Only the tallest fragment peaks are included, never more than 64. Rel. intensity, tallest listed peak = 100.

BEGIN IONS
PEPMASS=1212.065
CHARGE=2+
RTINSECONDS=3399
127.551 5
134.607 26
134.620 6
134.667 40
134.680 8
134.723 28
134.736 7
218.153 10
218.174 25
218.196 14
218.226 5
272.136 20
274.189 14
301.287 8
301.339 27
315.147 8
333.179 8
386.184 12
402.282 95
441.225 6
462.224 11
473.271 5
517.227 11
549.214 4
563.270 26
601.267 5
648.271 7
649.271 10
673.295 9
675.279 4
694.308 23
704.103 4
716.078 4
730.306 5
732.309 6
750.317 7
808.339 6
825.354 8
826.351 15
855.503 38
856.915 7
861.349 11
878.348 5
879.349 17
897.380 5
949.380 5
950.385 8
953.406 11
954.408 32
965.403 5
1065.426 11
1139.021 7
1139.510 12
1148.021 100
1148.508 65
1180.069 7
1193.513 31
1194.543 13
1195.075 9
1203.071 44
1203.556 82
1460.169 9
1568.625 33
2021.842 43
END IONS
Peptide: RDQSGEYECSALNDVAAPDVRK
Estimated confidence: 0.90
Runners-up: none close
PTMs: none; Molecular formula: C99H159N31O38S; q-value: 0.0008; Neutral mass: 2422.115 Da; Residues the ladder does not order: R1-D2, Q3-E6, Y7-E8, C9-D14, V15-D19, V20-R21
Ions assigned: 402.282 is y3 | 1203.556 is p-NH3++ | 1203.071 is p-H2O++ | 2021.842 is b19 | 855.503 is y8 | 1568.625 is b14 | 272.136 is b2 | 861.349 is b16-NH3++ | 673.295 is b6 | 825.354 is b15-H2O++ | 1139.021 is b21++ | 965.403 is b8

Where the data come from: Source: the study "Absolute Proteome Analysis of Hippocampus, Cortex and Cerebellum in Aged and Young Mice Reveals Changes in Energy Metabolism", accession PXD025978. organism=Mus musculus. Recorded for this sample: strain: C57BL/10J; extract: SDS lysate, MED FASP LysC and trypsin digest. The protease here was trypsin. MS2 spectra: HCD, acquired on Q Exactive HF.